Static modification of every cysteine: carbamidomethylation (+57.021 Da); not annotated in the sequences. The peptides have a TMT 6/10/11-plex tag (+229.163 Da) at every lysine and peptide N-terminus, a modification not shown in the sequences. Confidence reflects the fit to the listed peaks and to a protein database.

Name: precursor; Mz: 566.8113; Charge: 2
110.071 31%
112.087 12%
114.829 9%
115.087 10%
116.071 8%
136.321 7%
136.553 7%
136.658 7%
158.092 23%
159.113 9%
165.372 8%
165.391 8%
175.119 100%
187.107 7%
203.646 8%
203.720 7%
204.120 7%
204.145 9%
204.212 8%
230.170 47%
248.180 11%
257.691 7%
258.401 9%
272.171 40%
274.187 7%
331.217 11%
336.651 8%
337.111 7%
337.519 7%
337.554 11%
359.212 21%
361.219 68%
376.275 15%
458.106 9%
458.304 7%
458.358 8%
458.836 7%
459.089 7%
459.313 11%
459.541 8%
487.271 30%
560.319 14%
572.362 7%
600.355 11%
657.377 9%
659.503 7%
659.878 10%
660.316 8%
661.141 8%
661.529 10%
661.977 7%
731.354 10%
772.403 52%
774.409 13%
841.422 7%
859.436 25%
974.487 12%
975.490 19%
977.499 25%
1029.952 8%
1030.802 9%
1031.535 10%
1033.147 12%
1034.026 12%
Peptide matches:
1. EQIGDSVR - 0.99
Modified residues: only the fixed ones
Molecular formula: C44[13C]4H82N13[15N]O17
Calculated monoisotopic mass: 1131.6087 Da
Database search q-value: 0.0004
Labelled peaks:
110.071 31% n/a
112.087 12% imm(R-NH3)
114.829 9% n/a
115.087 10% n/a
116.071 8% n/a
136.321 7% n/a
136.553 7% n/a
136.658 7% n/a
158.092 23% y1-NH3
159.113 9% int(SV-CO)
165.372 8% n/a
165.391 8% n/a
175.119 100% y1
187.107 7% int(SV)
203.646 8% n/a
203.720 7% n/a
204.120 7% n/a
204.145 9% n/a
204.212 8% n/a
230.170 47% tag ion
248.180 11% n/a
257.691 7% n/a
258.401 9% n/a
272.171 40% n/a
274.187 7% y2
331.217 11% a1
336.651 8% n/a
337.111 7% n/a
337.519 7% n/a
337.554 11% n/a
359.212 21% b1
361.219 68% y3
376.275 15% n/a
458.106 9% n/a
458.304 7% n/a
458.358 8% n/a
458.836 7% n/a
459.089 7% n/a
459.313 11% n/a
459.541 8% n/a
487.271 30% b2
560.319 14% n/a
572.362 7% a3
600.355 11% b3
657.377 9% b4
659.503 7% n/a
659.878 10% n/a
660.316 8% n/a
661.141 8% n/a
661.529 10% n/a
661.977 7% n/a
731.354 10% n/a
772.403 52% b5
774.409 13% y7
841.422 7% b6-H2O
859.436 25% b6
974.487 12% n/a
975.490 19% n/a
977.499 25% n/a
1029.952 8% n/a
1030.802 9% n/a
1031.535 10% n/a
1033.147 12% n/a
1034.026 12% n/a

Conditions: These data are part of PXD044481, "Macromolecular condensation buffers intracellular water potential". Species sampled: Mus musculus. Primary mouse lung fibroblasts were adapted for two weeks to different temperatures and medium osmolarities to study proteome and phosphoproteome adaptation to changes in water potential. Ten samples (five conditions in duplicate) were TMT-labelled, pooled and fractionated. Experimental condition: material: primary lung fibroblasts; tmt channels: control, hypoosmotic, hyperosmotic, low temperature, high temperature (duplicates) mixed in one run. Proteins were proteolysed with trypsin. The mass spectrometer used was Q Exactive, with HCD as the fragmentation method.